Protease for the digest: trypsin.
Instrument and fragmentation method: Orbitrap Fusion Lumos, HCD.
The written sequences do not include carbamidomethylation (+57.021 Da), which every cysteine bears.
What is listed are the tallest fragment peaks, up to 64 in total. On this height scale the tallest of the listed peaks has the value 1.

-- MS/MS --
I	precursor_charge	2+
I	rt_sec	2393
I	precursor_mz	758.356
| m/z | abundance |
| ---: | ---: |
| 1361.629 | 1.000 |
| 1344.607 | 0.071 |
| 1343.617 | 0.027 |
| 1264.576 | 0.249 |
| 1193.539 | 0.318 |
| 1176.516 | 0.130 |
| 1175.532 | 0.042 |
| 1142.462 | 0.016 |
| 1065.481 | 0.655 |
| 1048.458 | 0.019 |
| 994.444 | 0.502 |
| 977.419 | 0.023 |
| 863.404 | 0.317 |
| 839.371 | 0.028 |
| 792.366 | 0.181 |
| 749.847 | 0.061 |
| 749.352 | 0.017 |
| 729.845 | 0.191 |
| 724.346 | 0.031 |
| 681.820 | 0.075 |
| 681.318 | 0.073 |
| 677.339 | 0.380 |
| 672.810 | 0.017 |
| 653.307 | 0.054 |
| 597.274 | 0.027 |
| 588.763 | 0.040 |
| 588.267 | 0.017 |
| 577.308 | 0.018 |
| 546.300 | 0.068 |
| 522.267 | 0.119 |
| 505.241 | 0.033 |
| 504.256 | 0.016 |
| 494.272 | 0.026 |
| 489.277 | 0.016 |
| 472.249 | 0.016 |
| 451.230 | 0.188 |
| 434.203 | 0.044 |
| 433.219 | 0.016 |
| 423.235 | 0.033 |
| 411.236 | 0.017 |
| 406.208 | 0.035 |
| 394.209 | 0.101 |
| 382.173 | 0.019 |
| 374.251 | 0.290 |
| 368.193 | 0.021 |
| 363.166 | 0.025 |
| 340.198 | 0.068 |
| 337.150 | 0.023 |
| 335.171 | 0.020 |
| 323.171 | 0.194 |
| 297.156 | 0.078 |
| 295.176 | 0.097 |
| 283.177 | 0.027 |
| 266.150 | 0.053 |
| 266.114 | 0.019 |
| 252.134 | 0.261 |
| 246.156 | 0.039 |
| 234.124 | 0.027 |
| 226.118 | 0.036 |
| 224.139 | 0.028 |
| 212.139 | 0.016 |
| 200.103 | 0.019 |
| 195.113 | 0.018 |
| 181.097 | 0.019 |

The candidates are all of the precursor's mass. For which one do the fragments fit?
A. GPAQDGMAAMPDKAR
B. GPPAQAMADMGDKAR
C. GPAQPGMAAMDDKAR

B
Matched b and y ions per candidate: 8 for A, 23 for B and 10 for C.

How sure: 0.99
Fragment assignments: y(13) = 1361.629, y(10) = 1065.481, y(9) = 994.444, y(6) = 677.339, y(11) = 1193.539, y(8) = 863.404, y(3) = 374.251, b(3) = 252.134, y(12) = 1264.576, b(4) = 323.171, y(14)(2+) = 729.845, b(5) = 451.230, y(7) = 792.366, y(11)-NH3 = 1176.516, b(6) = 522.267, internal-PPAQ = 394.209, a(4) = 295.176, internal-PAQ = 297.156, y(13)(2+) isotope = 681.820, y(13)(2+) = 681.318, y(13)-NH3 = 1344.607, y(5) = 546.300, precursor-NH3(2+) = 749.847, b(7) = 653.307, internal-PPA = 266.150, b(5)-NH3 = 434.203, y(11)-H2O = 1175.532, y(11)-NH3(2+) = 588.763, y(2) = 246.156, a(5) = 423.235, b(6)-NH3 = 505.241, b(8) = 724.346, b(9) = 839.371, a(3) = 224.139, y(11)(2+) = 597.274, b(3)-H2O = 234.124, y(13)-H2O = 1343.617, a(6) = 494.272, y(9)-NH3 = 977.419, internal-PAQA = 368.193, y(10)-NH3 = 1048.458, internal-AQ = 200.103, internal-PP = 195.113, y(11)-H2O(2+) = 588.267, precursor-H2O(2+) = 749.352, y(13)-NH3(2+) = 672.810, b(6)-H2O = 504.256, b(5)-H2O = 433.219, b(12) = 1142.462, y(4)-NH3 = 472.249, y(4) = 489.277